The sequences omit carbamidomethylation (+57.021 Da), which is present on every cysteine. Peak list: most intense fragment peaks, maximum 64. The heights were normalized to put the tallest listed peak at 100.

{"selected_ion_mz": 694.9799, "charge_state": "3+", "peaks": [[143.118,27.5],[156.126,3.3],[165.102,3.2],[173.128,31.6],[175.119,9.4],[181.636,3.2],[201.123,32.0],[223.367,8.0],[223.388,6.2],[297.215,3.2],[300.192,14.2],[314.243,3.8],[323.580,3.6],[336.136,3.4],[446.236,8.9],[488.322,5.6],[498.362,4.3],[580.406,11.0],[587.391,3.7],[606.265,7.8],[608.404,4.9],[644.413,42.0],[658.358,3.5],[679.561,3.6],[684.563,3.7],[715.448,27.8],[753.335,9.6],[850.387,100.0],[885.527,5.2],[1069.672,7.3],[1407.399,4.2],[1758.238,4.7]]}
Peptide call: SLVYFMGAGFCPFCAAER
ID confidence: 90%
Alternatives: none in contention
Modified residues: only the fixed ones; Chemical formula: C94H135N23O25S3; Calculated monoisotopic mass: 2081.9162 Da; Error: +0.8 ppm; Share of listed intensity explained: 53%; Bonds covered: 7 of 17; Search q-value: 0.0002; Protein match: Thioredoxin-like fold domain-containing protein (NVIE_003530, A0A060HCT3); Taxon: Nitrososphaera viennensis; Stretches of unproven order: S1-L2, Y4-C11, A15-E17
Ion assignments:
- 850.387: y7
- 201.123: b2
- 173.128: a2
- 300.192: b3
- 753.335: y6
- 175.119: y1
- 446.236: y4
- 606.265: y5
- 336.136: int(FMG)

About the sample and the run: Species of origin: Nitrososphaera viennensis EN76. Proteolysis: trypsin. For these measurements the instrument was Q Exactive Plus. The peak lists were processed by MaxQuant, which moves fragments of known charge to their 1+ m/z.